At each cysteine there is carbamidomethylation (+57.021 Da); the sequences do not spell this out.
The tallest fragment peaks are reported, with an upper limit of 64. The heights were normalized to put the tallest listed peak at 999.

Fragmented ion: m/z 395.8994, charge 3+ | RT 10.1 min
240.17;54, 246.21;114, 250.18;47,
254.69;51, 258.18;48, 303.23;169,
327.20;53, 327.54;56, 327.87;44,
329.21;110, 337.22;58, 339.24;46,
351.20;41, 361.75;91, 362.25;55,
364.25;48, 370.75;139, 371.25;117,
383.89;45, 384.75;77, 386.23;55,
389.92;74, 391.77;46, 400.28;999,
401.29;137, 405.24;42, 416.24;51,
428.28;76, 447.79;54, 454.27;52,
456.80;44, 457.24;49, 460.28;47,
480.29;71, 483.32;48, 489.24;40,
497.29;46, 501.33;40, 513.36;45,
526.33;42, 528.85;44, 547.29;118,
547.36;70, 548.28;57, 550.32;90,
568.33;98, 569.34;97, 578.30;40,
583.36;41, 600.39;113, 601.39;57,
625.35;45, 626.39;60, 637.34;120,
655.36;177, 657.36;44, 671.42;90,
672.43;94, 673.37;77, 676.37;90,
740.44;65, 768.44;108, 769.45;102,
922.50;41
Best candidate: EKEKASLPGVK (almost certain, 99%)
PTMs: none
Molecular formula: C52H92N14O17
Calculated monoisotopic mass: 1184.6765 Da
Mass error: -0.1 ppm
Share of listed intensity explained: 44%
Protein: Elongation factor 1-beta (EEF1B2, P24534)
Protein's organism: Homo sapiens
Peptide ends: one end was not made by the enzyme
Annotated peaks:
- b2-H2O+, 240.17
- y2+, 246.21
- b2+, 258.18
- y3+, 303.23
- b6++, 337.22
- y4+, 400.28
- y4+ isotope, 401.29
- b4-H2O+, 497.29
- y5+, 513.36
- y10++, 528.85
- b5-H2O+, 568.33
- y6+, 600.39
- y6+ isotope, 601.39
- b6-H2O+, 655.36
- y7+, 671.42
- b7-H2O+, 768.44
- b9-H2O+, 922.50

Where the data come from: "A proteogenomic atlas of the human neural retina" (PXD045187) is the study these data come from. Taxon: Homo sapiens. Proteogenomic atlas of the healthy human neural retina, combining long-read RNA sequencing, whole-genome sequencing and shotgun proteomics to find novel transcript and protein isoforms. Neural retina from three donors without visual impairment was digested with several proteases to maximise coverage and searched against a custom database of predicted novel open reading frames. Recorded for this sample: material: neural retina; clinical group: healthy (no visual impairment). The protein sample was treated with chymotrypsin for digestion. The instrument in this experiment was timsTOF Pro 2. MS2 resolution: low (0.5 m/z tolerance).